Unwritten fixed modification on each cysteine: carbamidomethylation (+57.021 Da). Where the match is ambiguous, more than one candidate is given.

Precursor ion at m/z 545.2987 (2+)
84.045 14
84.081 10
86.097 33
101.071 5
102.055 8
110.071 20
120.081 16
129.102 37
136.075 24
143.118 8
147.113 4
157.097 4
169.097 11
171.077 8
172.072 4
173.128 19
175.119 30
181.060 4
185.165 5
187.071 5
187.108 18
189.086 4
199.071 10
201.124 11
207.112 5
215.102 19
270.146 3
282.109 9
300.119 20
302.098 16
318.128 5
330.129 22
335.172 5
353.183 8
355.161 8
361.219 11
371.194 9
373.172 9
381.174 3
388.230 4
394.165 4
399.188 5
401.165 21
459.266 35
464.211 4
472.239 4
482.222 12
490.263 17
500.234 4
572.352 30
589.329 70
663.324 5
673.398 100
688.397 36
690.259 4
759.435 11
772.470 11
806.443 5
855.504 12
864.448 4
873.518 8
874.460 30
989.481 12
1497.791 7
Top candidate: ESTVTLANVR [very strong]
Modified residues: none
Monoisotopic mass: 1088.5826 Da
Explained intensity: 36%
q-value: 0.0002
Taxon: Nematostella vectensis
Neutral mass: 1088.583 Da
Residues the ladder does not order: E1-S2, N8-V9
Peak annotations:
- 175.12: y1
- 388.23: y3
- 459.27: y4
- 572.35: y5
- 673.40: y6
- 772.47: y7
- 873.52: y8
- 318.13: b3
- 855.50: y8-18
- 199.07: b2-18
- 300.12: b3-18
- 399.19: b4-18
- 500.23: b5-18
- 102.06: a1
- 189.09: a2
- 84.05: Imm-E-18
- 86.10: Imm-L/I

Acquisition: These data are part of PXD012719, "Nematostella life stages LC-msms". Sampled organism(s): Nematostella vectensis. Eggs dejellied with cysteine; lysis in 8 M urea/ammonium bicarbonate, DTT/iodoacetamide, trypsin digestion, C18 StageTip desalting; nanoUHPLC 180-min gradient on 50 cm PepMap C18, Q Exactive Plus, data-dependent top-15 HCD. Digestion protease: trypsin. Where isotope peaks gave a fragment's charge, it was converted to its singly charged m/z.